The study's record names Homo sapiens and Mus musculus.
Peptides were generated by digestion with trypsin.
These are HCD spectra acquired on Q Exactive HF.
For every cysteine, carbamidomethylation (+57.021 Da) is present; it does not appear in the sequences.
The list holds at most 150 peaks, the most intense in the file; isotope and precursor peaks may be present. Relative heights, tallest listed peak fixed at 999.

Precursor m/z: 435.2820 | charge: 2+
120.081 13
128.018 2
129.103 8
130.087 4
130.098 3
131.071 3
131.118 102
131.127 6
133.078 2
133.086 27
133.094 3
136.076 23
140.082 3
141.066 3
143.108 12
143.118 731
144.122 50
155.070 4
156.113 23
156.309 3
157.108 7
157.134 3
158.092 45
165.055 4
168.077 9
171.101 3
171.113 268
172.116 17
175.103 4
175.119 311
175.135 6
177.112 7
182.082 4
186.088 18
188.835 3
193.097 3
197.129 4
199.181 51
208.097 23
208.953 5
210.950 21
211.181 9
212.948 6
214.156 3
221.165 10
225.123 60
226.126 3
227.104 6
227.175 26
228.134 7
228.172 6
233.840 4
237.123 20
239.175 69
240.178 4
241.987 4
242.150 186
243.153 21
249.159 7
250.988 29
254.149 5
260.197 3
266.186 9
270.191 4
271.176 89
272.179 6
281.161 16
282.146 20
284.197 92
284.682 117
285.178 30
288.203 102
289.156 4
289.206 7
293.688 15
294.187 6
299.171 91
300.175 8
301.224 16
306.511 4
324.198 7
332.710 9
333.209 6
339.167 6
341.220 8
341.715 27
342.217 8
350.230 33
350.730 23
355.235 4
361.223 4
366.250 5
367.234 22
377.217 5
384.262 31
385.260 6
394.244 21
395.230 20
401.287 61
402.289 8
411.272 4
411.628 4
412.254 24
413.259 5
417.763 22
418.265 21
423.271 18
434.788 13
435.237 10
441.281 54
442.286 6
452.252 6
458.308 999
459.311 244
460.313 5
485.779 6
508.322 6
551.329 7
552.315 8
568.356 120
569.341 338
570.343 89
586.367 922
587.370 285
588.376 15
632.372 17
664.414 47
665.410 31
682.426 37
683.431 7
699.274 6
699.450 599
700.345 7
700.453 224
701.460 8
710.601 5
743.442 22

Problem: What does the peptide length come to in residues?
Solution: The peptide is 8 residues long.

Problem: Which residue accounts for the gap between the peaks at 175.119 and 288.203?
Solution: The step is 113.084; leucine or isoleucine (L/I) has residue mass 113.084 and matches it.

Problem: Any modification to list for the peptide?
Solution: No modification to report.

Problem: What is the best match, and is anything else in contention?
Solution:
- GLLQGLLR	confident, 99%

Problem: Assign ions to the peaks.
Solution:
* 175.119 = y1
* 288.203 = y2
* 401.287 = y3
* 458.308 = y4
* 586.367 = y5
* 293.688 = y5(2+)
* 699.450 = y6
* 350.230 = y6(2+)
* 171.113 = b2
* 284.197 = b3
* 412.254 = b4
* 157.108 = y1-H2O
* 158.092 = y1-NH3
* 270.191 = y2-H2O
* 271.176 = y2-NH3
* 384.262 = y3-NH3
* 441.281 = y4-NH3
* 569.341 = y5-NH3
* 682.426 = y6-NH3
* 341.715 = y6-NH3(2+)
* 266.186 = b3-H2O
* 394.244 = b4-H2O
* 395.230 = b4-NH3
* 452.252 = b5-NH3
* 143.118 = a2
* 186.088 = internal QG
* 199.181 = internal LL-CO
* 214.156 = internal LQ-CO
* 227.175 = internal LL
* 242.150 = internal LQ
* 299.171 = internal LQG
* 355.235 = internal LLQ
* 144.122 = a2 M+1
* 172.116 = b2 M+1
* 243.153 = internal LQ M+1
* 272.179 = y2-NH3 M+1
* 289.206 = y2 M+1
* 294.187 = y5(2+) M+1
* 300.175 = internal LQG M+1
* 342.217 = y6-NH3(2+) M+1
* 350.730 = y6(2+) M+1
* 402.289 = y3 M+1
* 413.259 = b4 M+1
* 442.286 = y4-NH3 M+1
* 459.311 = y4 M+1
* 460.313 = y4 M+2
* 570.343 = y5-NH3 M+1
* 587.370 = y5 M+1
* 588.376 = y5 M+2
* 683.431 = y6-NH3 M+1
* 700.453 = y6 M+1
* 701.460 = y6 M+2

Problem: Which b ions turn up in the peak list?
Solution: b2, b3 and b4.

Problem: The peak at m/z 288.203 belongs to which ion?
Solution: The ion y2 accounts for m/z 288.203: the last 2 residues (LR), charge 1+.

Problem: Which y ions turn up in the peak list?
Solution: y1, y2, y3, y4, y5 and y6.